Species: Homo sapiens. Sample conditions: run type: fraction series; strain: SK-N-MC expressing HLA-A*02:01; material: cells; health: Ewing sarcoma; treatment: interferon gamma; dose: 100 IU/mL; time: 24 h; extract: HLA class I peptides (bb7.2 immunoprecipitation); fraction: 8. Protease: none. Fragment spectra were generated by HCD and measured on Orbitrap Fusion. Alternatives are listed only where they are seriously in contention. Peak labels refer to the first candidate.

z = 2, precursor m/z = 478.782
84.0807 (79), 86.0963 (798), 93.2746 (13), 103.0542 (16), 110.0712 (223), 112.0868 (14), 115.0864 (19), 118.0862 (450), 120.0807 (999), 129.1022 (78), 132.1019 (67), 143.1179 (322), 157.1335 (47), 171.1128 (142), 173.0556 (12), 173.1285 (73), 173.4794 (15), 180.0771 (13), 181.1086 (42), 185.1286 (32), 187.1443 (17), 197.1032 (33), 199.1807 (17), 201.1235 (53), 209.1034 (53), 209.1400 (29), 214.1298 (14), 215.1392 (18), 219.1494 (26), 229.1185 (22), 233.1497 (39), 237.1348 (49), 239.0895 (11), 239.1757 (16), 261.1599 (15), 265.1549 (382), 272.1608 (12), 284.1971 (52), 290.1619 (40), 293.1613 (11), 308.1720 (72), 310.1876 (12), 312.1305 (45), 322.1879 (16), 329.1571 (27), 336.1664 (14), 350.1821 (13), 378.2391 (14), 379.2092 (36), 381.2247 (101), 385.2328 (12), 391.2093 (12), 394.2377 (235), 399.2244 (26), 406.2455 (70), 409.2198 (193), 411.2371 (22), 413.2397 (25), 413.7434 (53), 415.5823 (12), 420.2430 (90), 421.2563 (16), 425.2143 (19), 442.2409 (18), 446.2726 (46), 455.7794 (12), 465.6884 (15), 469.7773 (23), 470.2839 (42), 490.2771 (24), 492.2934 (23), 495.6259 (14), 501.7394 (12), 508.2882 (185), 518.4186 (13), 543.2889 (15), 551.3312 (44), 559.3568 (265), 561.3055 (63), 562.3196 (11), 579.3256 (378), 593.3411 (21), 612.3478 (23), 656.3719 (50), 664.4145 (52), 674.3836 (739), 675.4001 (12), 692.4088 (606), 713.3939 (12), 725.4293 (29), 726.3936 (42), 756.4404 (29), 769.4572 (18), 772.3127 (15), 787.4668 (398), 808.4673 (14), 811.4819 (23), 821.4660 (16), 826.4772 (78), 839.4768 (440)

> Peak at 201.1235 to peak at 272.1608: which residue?
Measured gap 71.0373 versus residue mass 71.0371: a match to alanine (A).

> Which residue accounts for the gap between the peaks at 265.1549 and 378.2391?
It works out to 113.0842, which fits leucine or isoleucine (L/I) (residue mass 113.0841).

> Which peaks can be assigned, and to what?
86.0963: imm L/I
110.0712: imm H
118.0862: y1
120.0807: imm F
157.1335: internal-LA-CO
173.1285: a2
181.1086: internal-AH-CO
185.1286: internal-LA
201.1235: b2
209.1034: internal-AH
209.1400: internal-HV-CO
237.1348: internal-HV
261.1599: internal-IF
265.1549: y2
272.1608: b3
308.1720: internal-AHV
322.1879: internal-LAH
378.2391: y3
379.2092: internal-AHVA
381.2247: a4
391.2093: b4-H2O
409.2198: b4
411.2371: b8-H2O++
420.2430: b8++
421.2563: internal-LAHV
469.7773: parent-H2O++
490.2771: b5-H2O
508.2882: b5
551.3312: a6
579.3256: b6
664.4145: a7
692.4088: b7
756.4404: y7
811.4819: a8
821.4660: b8-H2O
839.4768: b8

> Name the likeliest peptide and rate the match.
SLAHVAIFV
Assignment confidence: almost certain, 99%
Also possible: nothing close
Further peaks fit a co-eluting peptide: GLIDGRLTI [z=2] - y1 132.1019, b2 171.1128, y2 233.1497, b3 284.1971, b4 399.2244, y5 559.3568, b6 612.3478, y6 674.3836, b7 725.4293, y7 787.4668, b8 826.4772